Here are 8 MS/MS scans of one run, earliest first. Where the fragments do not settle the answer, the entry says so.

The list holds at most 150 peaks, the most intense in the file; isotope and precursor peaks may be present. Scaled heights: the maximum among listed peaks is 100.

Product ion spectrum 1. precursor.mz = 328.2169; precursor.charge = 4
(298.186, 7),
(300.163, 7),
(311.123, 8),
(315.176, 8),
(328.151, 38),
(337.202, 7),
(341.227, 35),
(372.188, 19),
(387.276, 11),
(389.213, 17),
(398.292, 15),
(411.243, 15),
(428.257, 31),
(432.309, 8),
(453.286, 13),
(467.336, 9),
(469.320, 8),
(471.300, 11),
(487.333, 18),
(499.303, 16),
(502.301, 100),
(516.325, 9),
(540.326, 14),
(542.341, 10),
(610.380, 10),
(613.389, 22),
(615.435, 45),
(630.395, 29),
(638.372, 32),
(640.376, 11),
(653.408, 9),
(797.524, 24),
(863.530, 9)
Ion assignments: no ion series assigned
Rank 1: unassigned

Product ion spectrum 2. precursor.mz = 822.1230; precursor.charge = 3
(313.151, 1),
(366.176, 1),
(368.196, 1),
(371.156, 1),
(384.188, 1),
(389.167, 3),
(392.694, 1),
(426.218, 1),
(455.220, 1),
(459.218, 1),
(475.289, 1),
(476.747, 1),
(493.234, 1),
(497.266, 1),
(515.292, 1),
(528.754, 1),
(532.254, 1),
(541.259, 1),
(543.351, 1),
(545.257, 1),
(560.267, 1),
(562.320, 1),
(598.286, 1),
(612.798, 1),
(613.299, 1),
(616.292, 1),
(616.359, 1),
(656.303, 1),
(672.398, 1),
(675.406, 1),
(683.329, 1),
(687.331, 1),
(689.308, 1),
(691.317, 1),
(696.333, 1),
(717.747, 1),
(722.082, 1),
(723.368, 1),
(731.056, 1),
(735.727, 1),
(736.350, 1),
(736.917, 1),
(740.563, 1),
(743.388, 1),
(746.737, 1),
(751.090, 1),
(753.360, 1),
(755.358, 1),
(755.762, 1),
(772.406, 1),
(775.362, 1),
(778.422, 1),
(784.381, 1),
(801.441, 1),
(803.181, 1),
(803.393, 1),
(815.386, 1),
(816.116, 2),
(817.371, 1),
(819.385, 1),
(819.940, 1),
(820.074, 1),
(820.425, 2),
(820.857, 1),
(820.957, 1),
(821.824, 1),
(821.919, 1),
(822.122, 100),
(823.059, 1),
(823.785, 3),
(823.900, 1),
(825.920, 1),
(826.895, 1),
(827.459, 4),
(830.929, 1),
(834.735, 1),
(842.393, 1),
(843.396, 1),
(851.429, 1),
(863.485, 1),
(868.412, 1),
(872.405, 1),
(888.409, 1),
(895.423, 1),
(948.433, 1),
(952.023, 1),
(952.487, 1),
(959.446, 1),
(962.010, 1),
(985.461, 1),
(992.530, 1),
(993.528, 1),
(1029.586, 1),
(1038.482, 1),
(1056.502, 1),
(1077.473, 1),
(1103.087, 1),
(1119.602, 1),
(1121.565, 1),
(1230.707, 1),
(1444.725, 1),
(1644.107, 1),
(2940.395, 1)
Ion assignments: y4 (475.29), y5 (562.32), y6 (675.41), y8 (863.49), y9 (992.53), y10 (1121.57), y20(2+) (1119.60), y20(3+) (746.74), b5 (543.35), b11 (1230.71), b12(2+) (672.40), b13(2+) (736.92), b14(2+) (801.44), b17(2+) (952.02), b20(2+) (1103.09), p-18(3+) (816.12), p(3+) (822.12), y9+i (993.53)
Rank 1: IISTKKTEKSNIEESTISSQKI
Confidence in the match: very likely, 90%
Molecular formula: C105H186N28O39; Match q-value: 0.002; Residues the ladder does not order: S3-K5, K6-N11, S15-T16, S19-Q20, K21-I22

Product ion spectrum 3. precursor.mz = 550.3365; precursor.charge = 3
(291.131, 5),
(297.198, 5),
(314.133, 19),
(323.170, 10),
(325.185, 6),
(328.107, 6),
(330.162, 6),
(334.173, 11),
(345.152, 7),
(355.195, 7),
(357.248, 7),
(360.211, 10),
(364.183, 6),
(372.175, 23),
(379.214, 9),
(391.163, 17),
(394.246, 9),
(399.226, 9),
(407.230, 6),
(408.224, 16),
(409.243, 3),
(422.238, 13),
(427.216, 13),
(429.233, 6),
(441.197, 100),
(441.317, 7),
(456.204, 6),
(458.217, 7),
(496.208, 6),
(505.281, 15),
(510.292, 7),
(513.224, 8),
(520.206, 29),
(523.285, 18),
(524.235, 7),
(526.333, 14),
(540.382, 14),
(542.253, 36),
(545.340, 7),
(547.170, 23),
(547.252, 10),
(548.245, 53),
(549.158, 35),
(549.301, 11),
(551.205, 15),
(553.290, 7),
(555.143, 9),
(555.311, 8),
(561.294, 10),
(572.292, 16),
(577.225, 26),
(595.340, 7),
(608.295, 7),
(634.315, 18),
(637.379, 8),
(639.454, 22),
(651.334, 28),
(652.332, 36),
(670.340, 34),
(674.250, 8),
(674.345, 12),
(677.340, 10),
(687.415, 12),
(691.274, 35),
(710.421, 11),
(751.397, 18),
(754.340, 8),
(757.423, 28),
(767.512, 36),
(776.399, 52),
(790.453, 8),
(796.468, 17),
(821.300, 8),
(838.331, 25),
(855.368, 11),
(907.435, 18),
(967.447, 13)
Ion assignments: y3 (360.21), b4 (441.32), b5 (540.38), b6 (639.45), b7 (767.51), b10(2+) (545.34)
Rank 1: LKKAVVQPPQVTEVL
Confidence in the match: very likely, 90%
Molecular formula: C76H133N19O21; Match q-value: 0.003; Residues the ladder does not order: L1-A4, P8-Q10, V11-T12, E13-L15

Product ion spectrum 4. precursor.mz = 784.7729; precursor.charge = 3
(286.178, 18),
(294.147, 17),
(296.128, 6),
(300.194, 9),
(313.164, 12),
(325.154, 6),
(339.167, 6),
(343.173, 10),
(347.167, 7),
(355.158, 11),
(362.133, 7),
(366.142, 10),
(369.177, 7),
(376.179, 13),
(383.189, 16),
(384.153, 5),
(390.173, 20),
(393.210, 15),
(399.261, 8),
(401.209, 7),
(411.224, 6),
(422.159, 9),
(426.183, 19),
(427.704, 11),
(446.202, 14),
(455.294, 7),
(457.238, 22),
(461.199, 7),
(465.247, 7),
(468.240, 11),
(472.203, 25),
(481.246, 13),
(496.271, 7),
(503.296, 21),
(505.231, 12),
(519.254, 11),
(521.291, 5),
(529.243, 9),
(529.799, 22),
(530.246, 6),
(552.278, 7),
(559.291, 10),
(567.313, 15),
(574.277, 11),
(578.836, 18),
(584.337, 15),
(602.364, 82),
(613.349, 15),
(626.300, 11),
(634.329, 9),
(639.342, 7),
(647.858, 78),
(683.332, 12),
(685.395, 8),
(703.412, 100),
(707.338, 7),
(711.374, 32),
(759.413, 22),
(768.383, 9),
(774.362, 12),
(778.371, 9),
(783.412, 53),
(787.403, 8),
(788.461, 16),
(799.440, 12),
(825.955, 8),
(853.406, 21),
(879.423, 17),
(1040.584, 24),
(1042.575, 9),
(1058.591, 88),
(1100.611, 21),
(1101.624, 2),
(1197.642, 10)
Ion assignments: no ion series assigned
Rank 1: no reliable match

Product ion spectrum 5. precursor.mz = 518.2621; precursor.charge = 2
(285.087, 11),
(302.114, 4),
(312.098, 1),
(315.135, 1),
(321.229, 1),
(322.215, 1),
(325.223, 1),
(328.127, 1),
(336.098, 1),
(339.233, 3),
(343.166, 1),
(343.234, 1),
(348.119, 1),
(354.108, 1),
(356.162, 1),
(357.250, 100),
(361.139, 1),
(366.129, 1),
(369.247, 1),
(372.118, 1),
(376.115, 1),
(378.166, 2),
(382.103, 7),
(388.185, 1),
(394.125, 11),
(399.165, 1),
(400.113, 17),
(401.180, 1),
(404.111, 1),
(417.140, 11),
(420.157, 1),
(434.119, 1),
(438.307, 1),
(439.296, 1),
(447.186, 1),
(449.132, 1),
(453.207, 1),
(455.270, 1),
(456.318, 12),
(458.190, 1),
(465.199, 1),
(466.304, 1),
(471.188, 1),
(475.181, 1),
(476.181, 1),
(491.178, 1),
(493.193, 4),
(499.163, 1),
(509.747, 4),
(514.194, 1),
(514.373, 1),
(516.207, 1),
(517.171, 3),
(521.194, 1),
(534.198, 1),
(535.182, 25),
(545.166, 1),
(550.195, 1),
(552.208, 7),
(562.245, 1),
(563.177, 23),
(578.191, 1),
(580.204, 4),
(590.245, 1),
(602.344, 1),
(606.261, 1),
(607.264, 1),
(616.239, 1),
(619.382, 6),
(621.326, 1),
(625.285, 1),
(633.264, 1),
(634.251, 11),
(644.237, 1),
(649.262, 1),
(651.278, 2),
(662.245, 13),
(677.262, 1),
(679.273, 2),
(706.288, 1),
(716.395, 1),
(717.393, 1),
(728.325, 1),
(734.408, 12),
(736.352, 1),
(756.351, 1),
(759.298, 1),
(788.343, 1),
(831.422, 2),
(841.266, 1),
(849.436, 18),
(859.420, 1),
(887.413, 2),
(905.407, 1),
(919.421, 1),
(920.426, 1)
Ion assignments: y3 (357.25), y4 (456.32), y5 (619.38), y6 (734.41), y7 (849.44), b2 (302.11), b3 (417.14), b4 (580.20), b5 (679.27), y4-18 (438.31), y4-17 (439.30), y6-18 (716.40), y7-18 (831.42), a4 (552.21), a5 (651.28), p-17(2+) (509.75), internal VPK (325.22), internal DYV (378.17), internal DDY (394.13), internal DDYV (493.19), y6-18+i (717.39)
Rank 1: WDDYVPKL
Confidence in the match: very likely, 95%
Molecular formula: C50H70N10O14; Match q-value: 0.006; Residues the ladder does not order: P6-L8

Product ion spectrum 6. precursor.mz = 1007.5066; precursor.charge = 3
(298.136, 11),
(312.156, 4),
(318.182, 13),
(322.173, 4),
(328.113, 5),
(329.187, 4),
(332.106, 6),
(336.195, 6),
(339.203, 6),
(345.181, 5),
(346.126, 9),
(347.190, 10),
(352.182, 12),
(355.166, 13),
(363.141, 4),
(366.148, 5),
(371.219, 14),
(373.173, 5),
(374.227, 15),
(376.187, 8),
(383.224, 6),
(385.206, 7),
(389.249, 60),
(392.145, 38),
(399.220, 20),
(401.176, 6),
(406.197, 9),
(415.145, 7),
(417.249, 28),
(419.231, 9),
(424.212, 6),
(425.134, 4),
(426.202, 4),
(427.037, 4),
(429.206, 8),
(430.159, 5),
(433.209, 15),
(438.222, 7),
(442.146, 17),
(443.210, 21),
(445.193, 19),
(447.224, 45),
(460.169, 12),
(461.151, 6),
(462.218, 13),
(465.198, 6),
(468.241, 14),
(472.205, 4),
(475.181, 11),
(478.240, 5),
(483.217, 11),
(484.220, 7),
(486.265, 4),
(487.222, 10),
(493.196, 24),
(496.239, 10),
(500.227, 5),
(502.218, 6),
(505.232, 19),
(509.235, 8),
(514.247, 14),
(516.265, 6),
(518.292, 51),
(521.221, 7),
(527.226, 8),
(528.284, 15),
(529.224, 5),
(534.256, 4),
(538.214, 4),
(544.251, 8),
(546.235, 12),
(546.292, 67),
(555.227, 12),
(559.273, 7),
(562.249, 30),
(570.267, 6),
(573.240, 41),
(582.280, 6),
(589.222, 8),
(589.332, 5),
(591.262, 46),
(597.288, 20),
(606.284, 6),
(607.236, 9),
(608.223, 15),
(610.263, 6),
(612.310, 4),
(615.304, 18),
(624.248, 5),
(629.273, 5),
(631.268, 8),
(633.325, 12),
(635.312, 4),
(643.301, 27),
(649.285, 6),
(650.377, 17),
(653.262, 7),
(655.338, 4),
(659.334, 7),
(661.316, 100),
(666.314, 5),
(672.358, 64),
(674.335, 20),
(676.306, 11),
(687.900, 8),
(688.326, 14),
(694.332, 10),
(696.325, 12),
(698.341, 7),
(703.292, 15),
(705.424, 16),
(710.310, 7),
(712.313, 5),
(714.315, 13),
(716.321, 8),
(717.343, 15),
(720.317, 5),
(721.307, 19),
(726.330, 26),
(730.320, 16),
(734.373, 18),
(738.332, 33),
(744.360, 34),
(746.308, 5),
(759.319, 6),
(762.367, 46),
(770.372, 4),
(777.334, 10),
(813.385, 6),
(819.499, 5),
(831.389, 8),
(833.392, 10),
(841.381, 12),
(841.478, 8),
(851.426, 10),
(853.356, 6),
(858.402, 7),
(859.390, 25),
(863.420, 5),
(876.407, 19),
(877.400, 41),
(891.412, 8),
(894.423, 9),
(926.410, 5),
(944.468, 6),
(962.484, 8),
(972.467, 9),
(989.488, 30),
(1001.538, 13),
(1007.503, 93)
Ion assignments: no ion series assigned
Rank 1: none found

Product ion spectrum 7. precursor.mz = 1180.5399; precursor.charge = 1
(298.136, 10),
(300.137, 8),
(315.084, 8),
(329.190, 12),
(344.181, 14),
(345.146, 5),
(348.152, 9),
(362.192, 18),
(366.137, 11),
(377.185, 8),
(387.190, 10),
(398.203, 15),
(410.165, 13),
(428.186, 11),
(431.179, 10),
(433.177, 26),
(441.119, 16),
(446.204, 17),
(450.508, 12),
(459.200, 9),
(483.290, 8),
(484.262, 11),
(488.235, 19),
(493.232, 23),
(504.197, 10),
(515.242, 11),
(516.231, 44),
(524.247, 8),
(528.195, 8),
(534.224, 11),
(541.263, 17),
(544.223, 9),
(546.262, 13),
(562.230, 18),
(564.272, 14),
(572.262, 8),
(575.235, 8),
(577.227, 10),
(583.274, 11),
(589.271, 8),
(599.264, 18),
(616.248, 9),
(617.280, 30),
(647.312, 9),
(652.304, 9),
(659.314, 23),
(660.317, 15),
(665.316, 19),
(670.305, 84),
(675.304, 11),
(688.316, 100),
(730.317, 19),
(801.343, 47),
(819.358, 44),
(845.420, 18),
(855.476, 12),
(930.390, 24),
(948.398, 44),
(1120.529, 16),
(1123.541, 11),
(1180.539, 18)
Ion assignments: y3 (362.19), y4 (493.23), y5 (564.27), y6 (665.32), b4 (387.19), b5 (516.23), b6 (617.28), b7 (688.32), b8 (819.36), b9 (948.40), y3-18 (344.18), y5-18 (546.26), y6-18 (647.31), b6-18 (599.26), b7-18 (670.31), b8-18 (801.34), b9-18 (930.39), a5 (488.24), a7 (660.32), p (1180.54), internal ETAM (433.18)
Rank 1: GSELETAMETL
Confidence in the match: near certain, 99%
Molecular formula: C48H81N11O21S; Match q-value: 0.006; Residues the ladder does not order: G1-L4, T10-L11

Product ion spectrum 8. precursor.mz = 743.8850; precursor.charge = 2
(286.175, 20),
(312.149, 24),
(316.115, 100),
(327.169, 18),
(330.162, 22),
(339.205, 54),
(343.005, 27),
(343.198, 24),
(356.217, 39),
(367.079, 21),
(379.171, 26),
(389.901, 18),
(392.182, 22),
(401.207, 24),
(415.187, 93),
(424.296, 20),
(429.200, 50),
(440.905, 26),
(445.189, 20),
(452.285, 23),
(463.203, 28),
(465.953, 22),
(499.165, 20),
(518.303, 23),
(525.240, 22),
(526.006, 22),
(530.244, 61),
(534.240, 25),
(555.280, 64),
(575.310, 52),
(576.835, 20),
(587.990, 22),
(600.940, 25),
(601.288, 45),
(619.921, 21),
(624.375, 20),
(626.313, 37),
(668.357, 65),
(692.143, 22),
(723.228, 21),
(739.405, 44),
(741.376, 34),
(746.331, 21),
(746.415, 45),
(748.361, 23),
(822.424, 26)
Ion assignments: y4 (463.20), y5 (534.24), y7 (748.36), b3 (330.16), b5 (555.28), b6 (668.36), b7 (739.41), y4-18 (445.19), b3-18 (312.15), b8-18 (822.42), internal LAT (286.18), internal AED (316.12), internal PQL (339.21), internal LAED (429.20), internal PQLATL (624.38)
Rank 1: LESPQLATLAEDVT
Confidence in the match: very likely, 90%
Molecular formula: C64H107N15O25; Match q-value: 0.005; Residues the ladder does not order: L1-S3, P4-Q5, T8-L9, E11-T14

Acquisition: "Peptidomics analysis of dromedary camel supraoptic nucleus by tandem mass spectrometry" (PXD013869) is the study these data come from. The biological source of the sample is Camelus dromedarius. Supraoptic nucleus extracted in aqueous 2,5-dihydroxybenzoic acid; extracts pooled by season, fractionated on C18 HPLC (HFBA) every 2 min; selected fractions analysed by nano-LC (PepMap C18, formic acid/acetonitrile) MS/MS on Bruker Impact HD with CaptiveSpray. Conditions of this sample: run type: fraction series; material: supraoptic nucleus; setting: winter; extract: aqueous 2,5-dihydroxybenzoic acid extract, C18 HPLC fraction. Proteolytic digestion was not part of the sample preparation. The peptides were measured on impact HD.